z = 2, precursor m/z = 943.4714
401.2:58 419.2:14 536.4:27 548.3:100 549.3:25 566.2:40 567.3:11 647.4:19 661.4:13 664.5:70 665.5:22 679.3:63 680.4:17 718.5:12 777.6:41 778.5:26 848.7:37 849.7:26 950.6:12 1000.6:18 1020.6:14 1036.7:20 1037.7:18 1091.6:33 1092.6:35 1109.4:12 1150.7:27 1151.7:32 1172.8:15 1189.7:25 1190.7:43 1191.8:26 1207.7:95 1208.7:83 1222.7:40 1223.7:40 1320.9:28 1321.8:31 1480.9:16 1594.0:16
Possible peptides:
1. (fo)-MSATFIGNSTAIQELFK | likely
2. MS(fo)ATFIGNSTAIQELFK | unlikely
3. MSAT(fo)FIGNSTAIQELFK | unlikely
The fragments leave the site open.
Neutral mass: 1884.928 Da
Peak assignments for the first candidate: [(401.2, "b4-H2O"), (419.2, "b4"), (536.4, "y4"), (548.3, "b5-H2O"), (549.3, "b5-H2O isotope"), (566.2, "b5"), (567.3, "b5 isotope"), (647.4, "y5-NH3"), (661.4, "b6-H2O"), (664.5, "y5"), (665.5, "y5 isotope"), (679.3, "b6"), (680.4, "b6 isotope"), (718.5, "b7-H2O"), (777.6, "y6"), (778.5, "y6 isotope"), (848.7, "y7"), (849.7, "y7 isotope"), (1020.6, "b10-H2O"), (1036.7, "y9"), (1091.6, "b11-H2O"), (1150.7, "y10"), (1189.7, "y11-H2O"), (1190.7, "y11-NH3"), (1191.8, "y11-NH3 isotope"), (1207.7, "y11"), (1208.7, "y11 isotope"), (1222.7, "b12"), (1320.9, "y12")]

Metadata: The sample was prepared from Rattus norvegicus. The study characterises AMPA receptor complexes containing the auxiliary subunit GSG1L in rat brain. GSG1L-containing complexes were affinity purified from solubilized brain membranes of wild-type rats with three anti-GSG1L antibodies, with GSG1L knockout brain as negative control, and co-purified proteins were quantified by LC-MS/MS. Experimental condition: material: brain membranes; extract: affinity purified protein complexes, in-gel tryptic digest. Enzymatic digestion was performed using trypsin. The mass spectrometer was LTQ Orbitrap Elite. Fragments were measured at unit resolution, so match them within 0.5 m/z.